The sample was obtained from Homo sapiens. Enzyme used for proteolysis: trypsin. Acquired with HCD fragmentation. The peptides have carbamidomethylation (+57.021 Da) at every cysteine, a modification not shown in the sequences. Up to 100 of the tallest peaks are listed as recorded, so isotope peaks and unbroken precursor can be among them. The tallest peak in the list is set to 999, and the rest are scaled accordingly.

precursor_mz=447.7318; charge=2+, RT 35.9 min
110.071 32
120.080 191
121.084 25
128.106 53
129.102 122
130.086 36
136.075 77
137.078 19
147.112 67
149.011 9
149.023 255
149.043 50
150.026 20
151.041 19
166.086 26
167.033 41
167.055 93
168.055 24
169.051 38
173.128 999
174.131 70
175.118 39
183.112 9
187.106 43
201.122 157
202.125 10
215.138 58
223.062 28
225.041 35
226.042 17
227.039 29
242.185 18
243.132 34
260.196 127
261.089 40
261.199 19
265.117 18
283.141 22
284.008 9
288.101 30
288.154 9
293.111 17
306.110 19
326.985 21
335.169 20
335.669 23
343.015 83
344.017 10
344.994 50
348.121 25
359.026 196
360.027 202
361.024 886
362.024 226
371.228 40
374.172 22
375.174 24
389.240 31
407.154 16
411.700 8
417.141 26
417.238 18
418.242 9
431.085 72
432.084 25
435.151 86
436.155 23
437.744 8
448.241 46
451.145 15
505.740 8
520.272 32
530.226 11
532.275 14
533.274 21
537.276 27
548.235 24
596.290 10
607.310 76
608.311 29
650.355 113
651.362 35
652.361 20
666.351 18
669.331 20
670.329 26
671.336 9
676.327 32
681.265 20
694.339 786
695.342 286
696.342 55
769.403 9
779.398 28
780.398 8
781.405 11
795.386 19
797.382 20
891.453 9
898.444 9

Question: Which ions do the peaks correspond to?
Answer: 147.11 y1; 260.20 y2; 389.24 y3; 520.27 y4; 607.31 y5; 694.34 y6; 201.12 b2; 288.15 b3; 129.10 y1-H2O; 130.09 y1-NH3; 242.19 y2-H2O; 371.23 y3-H2O; 676.33 y6-H2O; 183.11 b2-H2O; 173.13 a2; 288.10 int SSM-H2O; 306.11 int SSM; 348.12 int SME; 374.17 int MEL; 435.15 int SSME; 174.13 a2 13C; 202.13 b2 13C; 261.20 y2 13C; 436.16 int SSME 13C; 608.31 y5 13C; 695.34 y6 13C; 696.34 y6 13C2

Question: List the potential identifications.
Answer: SISSMELK
Est. probability: 0.99

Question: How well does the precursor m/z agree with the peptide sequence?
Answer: The expected m/z is 447.7337, making the error -4.2 ppm.

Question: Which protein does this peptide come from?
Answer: Protein c-Fos (FOS, P01100), residues 258 to 265.

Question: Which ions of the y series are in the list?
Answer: y1, y2, y3, y4, y5 and y6.

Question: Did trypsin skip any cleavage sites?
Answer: There are none.